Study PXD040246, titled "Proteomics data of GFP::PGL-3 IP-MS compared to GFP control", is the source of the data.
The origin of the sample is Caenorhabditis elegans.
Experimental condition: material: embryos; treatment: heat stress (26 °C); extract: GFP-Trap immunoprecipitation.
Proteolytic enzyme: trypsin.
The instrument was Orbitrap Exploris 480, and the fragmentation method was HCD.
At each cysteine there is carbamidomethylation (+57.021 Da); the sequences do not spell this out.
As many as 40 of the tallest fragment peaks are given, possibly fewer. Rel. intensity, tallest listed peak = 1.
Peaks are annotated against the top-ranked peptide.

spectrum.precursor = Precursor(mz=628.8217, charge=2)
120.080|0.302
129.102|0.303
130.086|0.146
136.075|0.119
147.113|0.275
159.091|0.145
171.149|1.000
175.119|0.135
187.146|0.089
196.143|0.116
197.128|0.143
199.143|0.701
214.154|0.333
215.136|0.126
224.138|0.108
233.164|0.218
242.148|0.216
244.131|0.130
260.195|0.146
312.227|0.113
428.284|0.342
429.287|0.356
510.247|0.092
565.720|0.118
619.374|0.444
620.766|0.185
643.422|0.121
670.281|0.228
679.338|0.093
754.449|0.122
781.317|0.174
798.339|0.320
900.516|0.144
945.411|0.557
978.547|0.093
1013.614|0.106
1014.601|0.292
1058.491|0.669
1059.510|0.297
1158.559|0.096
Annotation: immonium F (120.080) | y1-H2O (129.102) | y1-NH3 (130.086) | y1 (147.113) | a2 (171.149) | b2 (199.143) | b3 (312.227) | y4 (510.247) | y5 (670.281) | y6-NH3 (781.317) | y6 (798.339) | y7 (945.411) | y8 (1058.491)
ID: VVLFQCEFSK 99%
Modified residues: only the fixed ones
Theoretical neutral mass: 1255.6271 Da
Share of listed intensity explained: 50%
Bond coverage: 6 of 9
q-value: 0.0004
From protein: RNA-binding protein asd-2 (asd-2, G5EFF1)
Location: 106-115
Species: Caenorhabditis elegans
Observed mass: 1255.629 Da